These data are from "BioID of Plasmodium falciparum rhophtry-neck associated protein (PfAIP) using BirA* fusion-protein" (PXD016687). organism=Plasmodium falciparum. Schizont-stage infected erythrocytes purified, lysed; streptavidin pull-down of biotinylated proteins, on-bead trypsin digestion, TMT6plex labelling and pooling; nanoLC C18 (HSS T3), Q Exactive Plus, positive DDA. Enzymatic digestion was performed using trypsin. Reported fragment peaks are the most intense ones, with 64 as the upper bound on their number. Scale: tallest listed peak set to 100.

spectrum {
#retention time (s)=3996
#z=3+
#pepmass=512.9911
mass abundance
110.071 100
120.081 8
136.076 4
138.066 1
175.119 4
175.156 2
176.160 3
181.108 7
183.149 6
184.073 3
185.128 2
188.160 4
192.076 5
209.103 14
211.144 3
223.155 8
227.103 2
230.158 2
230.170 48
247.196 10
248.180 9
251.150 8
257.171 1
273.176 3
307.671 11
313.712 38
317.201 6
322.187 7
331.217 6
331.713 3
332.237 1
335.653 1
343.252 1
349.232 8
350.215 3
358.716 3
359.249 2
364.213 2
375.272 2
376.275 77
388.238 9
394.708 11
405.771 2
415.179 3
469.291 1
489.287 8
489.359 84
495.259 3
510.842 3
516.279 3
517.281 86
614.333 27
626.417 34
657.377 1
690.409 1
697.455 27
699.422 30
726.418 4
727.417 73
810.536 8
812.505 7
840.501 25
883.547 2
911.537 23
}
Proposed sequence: [+229.1629]-TGEPIIAHLK[+229.1629], secure, 99%
Modified residues: a TMT 6/10/11-plex tag on the N-terminus and a TMT 6/10/11-plex tag on K10
Chemical formula: C65[13C]8H123N15[15N]2O18
Monoisotopic mass: 1535.9441 Da
Precursor mass error: +4.8 ppm
Bond coverage: 9 of 9
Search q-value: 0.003
From protein: T-complex protein 1 subunit zeta (PF3D7_0608700, C6KST5)
Position in protein: 494-503
Cleavage: one end was not made by the enzyme
Order not shown by the fragments: none
Matched peaks:
* 376.275 = y_1
* 489.359 = y_2
* 626.417 = y_3
* 313.712 = y_3++
* 697.455 = y_4
* 349.232 = y_4++
* 810.536 = y_5
* 405.771 = y_5++
* 510.842 = y_7++
* 331.217 = b_1
* 388.238 = b_2
* 517.281 = b_3
* 614.333 = b_4
* 727.417 = b_5
* 840.501 = b_6
* 911.537 = b_7
* 359.249 = y_1-NH3
* 489.287 = a_3
* 699.422 = a_5
* 812.505 = a_6
* 883.547 = a_7
* 181.108 = internal AH-CO
* 183.149 = internal PI-CO
* 185.128 = internal IA
* 209.103 = internal AH
* 211.144 = internal PI
* 223.155 = internal HL-CO
* 227.103 = internal EP
* 251.150 = internal HL
* 322.187 = internal IAH
* 110.071 = imm. H
* 230.170 = whole tag